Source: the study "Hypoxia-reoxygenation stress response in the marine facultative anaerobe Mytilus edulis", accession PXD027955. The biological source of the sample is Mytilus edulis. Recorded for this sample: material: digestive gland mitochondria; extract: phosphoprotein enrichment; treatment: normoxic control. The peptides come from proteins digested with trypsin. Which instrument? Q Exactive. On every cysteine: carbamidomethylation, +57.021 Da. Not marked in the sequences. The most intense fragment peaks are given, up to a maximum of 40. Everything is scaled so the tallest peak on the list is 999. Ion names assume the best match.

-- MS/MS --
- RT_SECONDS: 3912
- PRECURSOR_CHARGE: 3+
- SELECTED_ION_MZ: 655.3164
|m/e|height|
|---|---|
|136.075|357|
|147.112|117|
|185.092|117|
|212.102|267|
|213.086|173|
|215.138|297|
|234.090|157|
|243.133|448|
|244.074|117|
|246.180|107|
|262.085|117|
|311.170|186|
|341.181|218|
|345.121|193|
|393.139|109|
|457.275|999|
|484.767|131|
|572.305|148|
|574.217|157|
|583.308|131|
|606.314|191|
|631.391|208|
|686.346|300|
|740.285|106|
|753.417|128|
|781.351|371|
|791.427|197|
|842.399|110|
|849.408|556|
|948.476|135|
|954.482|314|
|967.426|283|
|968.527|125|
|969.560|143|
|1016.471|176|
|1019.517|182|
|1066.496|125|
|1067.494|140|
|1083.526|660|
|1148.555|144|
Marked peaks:
  136.075 imm(Y)
  147.112 y1
  185.092 PD-CO internal
  212.102 PN internal
  213.086 PD internal
  215.138 LE-CO internal
  234.090 a2
  243.133 LE internal
  244.074 b2-H2O
  246.180 y2
  262.085 b2
  311.170 PNV internal
  341.181 PDK internal
  345.121 b3-H2O
  393.139 YND internal
  457.275 y4
  572.305 y5
  583.308 PDKLE internal
  686.346 y6
  849.408 y7
  948.476 y8
  1016.471 b9
  1019.517 y9
  1148.555 y10
Likeliest peptide: CTTPDKLEAVYNDPNVK
How sure: 99%
Monoisotopic mass: 1962.9357 Da
Matched intensity: 63%
Bonds covered: 10 of 16
Source protein: IolG (MEDL_61643, A0A8S3V0P9)
Protein's organism: Mytilus edulis
Measured neutral mass: 1962.927 Da
Residues whose order the peaks leave open: C1-T2, T3-L7, P14-N15